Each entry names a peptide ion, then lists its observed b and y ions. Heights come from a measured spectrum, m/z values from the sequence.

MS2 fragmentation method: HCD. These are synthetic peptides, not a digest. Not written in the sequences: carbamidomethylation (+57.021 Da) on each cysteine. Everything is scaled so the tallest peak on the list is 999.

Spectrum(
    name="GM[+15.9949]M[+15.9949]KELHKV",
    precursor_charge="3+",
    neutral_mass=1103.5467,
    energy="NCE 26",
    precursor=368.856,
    m_z=np.array([118.086, 205.064, 246.181, 248.666, 313.187, 377.235, 383.240, 450.752, 494.241, 496.324, 609.237, 625.367]),
    i=np.array([129, 309, 759, 985, 123, 414, 999, 896, 177, 260, 534, 239]),
    label=["y1", "b2", "y2", "y4++", "y5++", "y6++", "y3", "y7++", "b8++", "y4", "b5", "y5"]
)

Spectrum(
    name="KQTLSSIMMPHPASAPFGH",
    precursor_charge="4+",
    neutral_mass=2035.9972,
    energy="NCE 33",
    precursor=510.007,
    m_z=np.array([156.077, 213.098, 229.113, 257.161, 279.666, 323.182, 358.208, 360.167, 392.193, 445.244, 457.219, 460.722, 471.293, 509.249, 510.764, 528.257, 558.325, 574.769, 615.289, 640.289, 645.357, 686.326, 696.831, 758.441, 783.378, 889.481, 920.437, 1017.490]),
    i=np.array([999, 140, 28, 35, 6, 6, 49, 27, 72, 7, 197, 144, 51, 206, 35, 30, 26, 45, 105, 108, 158, 33, 8, 53, 281, 19, 16, 26]),
    label=["y1", "y2", "y4++", "b2", "b5++", "b6++", "b3", "y3", "y8++", "b8++", "y4", "y9++", "b4", "y10++", "b9++", "y5", "b5", "y11++", "y6", "y12++", "b6", "y7", "y13++", "b7", "y8", "b8", "y9", "y10"]
)

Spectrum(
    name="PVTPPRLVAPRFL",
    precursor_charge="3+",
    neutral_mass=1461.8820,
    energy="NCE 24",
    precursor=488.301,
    m_z=np.array([132.102, 197.128, 266.666, 279.170, 298.176, 302.184, 324.695, 381.237, 430.771, 466.290, 532.324, 534.837, 583.364, 603.361, 633.888, 683.422, 702.430, 815.514]),
    i=np.array([2, 176, 1, 2, 69, 1, 3, 2, 3, 3, 8, 12, 301, 7, 999, 225, 3, 3]),
    label=["y1", "b2", "y4++", "y2", "b3", "y5++", "b6++", "b7++", "b8++", "b9++", "y4", "y9++", "y10++", "y5", "y11++", "y12++", "y6", "y7"]
)

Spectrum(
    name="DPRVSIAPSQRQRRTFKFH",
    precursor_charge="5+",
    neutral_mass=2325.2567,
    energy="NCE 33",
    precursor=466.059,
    m_z=np.array([156.077, 213.087, 234.632, 278.148, 303.145, 334.690, 369.188, 370.208, 431.240, 462.251, 468.257, 468.597, 496.283, 497.608, 497.943, 529.959, 553.638, 555.289, 578.309, 591.332, 620.343, 638.363, 668.373, 679.356, 794.434]),
    i=np.array([463, 4, 4, 39, 30, 5, 30, 9, 9, 5, 24, 6, 5, 45, 48, 999, 333, 84, 6, 70, 43, 6, 39, 8, 10]),
    label=["y1", "b2", "b4++", "b5++", "y2", "b6++", "b3", "b7++", "y3", "b9++", "b4", "y10+++", "y7++", "y11+++", "b13+++", "y12+++", "y13+++", "b5", "y4", "y14+++", "y15+++", "y9++", "b6", "y5", "y12++"]
)

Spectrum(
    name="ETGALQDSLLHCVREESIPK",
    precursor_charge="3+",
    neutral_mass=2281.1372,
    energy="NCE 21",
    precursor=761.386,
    m_z=np.array([147.113, 231.098, 244.166, 288.119, 359.156, 472.240, 559.287, 600.299, 627.817, 684.359, 715.326, 740.901, 784.417, 841.930, 905.959, 919.939, 962.501, 998.020, 1019.997, 1026.531]),
    i=np.array([39, 276, 597, 77, 361, 244, 140, 63, 213, 163, 167, 61, 328, 569, 999, 62, 566, 122, 263, 618]),
    label=["y1", "b2", "y2", "b3", "b4", "b5", "y9++", "b6", "y10++", "y11++", "b7", "y12++", "y13++", "y14++", "y15++", "b16++", "y16++", "y17++", "b18++", "y18++"]
)

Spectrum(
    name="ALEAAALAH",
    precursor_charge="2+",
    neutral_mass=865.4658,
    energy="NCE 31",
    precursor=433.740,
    m_z=np.array([156.077, 185.128, 227.114, 241.640, 314.171, 340.198, 385.208, 411.235, 456.245, 482.272, 527.282, 553.309, 682.352, 795.436]),
    i=np.array([999, 828, 861, 35, 200, 327, 63, 318, 134, 324, 72, 383, 405, 8]),
    label=["y1", "b2", "y2", "y5++", "b3", "y3", "b4", "y4", "b5", "y5", "b6", "y6", "y7", "y8"]
)

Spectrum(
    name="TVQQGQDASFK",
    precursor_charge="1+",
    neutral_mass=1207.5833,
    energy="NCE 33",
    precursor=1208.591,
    m_z=np.array([201.123, 294.181, 329.182, 381.213, 452.250, 457.241, 514.262, 567.277, 695.336, 752.357, 757.348, 828.385, 880.416, 1008.474, 1107.543]),
    i=np.array([108, 176, 186, 248, 669, 164, 171, 533, 318, 999, 185, 114, 408, 329, 94]),
    label=["b2", "y2", "b3", "y3", "y4", "b4", "b5", "y5", "y6", "y7", "b7", "b8", "y8", "y9", "y10"]
)

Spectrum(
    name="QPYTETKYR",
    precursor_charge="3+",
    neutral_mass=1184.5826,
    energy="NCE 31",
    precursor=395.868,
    m_z=np.array([175.119, 233.642, 284.166, 338.182, 348.687, 399.211, 466.277, 480.743, 567.325, 696.367, 797.415, 960.479]),
    i=np.array([261, 65, 451, 999, 55, 500, 489, 267, 877, 438, 312, 52]),
    label=["y1", "y3++", "y4++", "y2", "y5++", "y6++", "y3", "y7++", "y4", "y5", "y6", "y7"]
)

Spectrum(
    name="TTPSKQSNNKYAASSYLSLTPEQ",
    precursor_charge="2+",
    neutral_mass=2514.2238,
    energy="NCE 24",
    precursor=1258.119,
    m_z=np.array([147.076, 203.103, 276.119, 373.172, 474.219, 515.282, 587.304, 643.341, 674.336, 787.420, 844.416, 864.913, 921.455, 950.483, 958.459, 964.971, 1021.513, 1037.515, 1065.029, 1072.037, 1086.554, 1120.563, 1124.547, 1157.072, 1185.085, 1195.584, 1249.617, 1266.621, 1320.654, 1391.691, 1429.685, 1478.723, 1565.755, 1728.819, 1841.903, 1872.897, 1928.935]),
    i=np.array([34, 11, 18, 999, 374, 21, 46, 37, 110, 61, 18, 15, 47, 33, 34, 57, 192, 31, 22, 910, 59, 33, 39, 458, 264, 32, 750, 34, 75, 106, 33, 55, 28, 39, 101, 22, 43]),
    label=["y1", "b2", "y2", "y3", "y4", "b5", "y5", "b6", "y6", "y7", "b8", "b16++", "b17++", "y8", "b9", "b18++", "b19++", "y9", "y19++", "b20++", "b10", "b21++", "y10", "y21++", "b22++", "y11", "b11", "y12", "b12", "b13", "y13", "b14", "b15", "b16", "b17", "y17", "b18"]
)

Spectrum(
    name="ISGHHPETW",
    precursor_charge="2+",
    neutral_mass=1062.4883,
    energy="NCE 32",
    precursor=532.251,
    m_z=np.array([201.123, 205.097, 306.145, 379.683, 395.204, 430.206, 432.193, 435.187, 475.709, 532.263, 629.315, 669.299, 758.358, 806.358, 859.406, 863.379, 950.411]),
    i=np.array([125, 442, 549, 181, 137, 114, 35, 13, 177, 999, 32, 118, 231, 37, 132, 173, 505]),
    label=["b2", "y1", "y2", "b7++", "b4", "b8++", "y7++", "y3", "y8++", "b5", "b6", "y5", "b7", "y6", "b8", "y7", "y8"]
)

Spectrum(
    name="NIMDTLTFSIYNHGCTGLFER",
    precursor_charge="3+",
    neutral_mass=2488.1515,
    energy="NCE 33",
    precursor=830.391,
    m_z=np.array([175.119, 226.119, 228.134, 451.230, 538.751, 621.336, 722.383, 733.846, 777.362, 850.896, 901.420, 939.435, 957.962, 1008.486, 1065.999, 1076.494, 1131.520, 1353.600]),
    i=np.array([821, 258, 999, 104, 88, 140, 135, 123, 310, 431, 622, 751, 144, 165, 344, 463, 451, 593]),
    label=["y1", "y3++", "b2", "y3", "y9++", "y5", "y6", "y12++", "y13++", "y14++", "y15++", "y8", "y16++", "y17++", "y18++", "y9", "y19++", "y11"]
)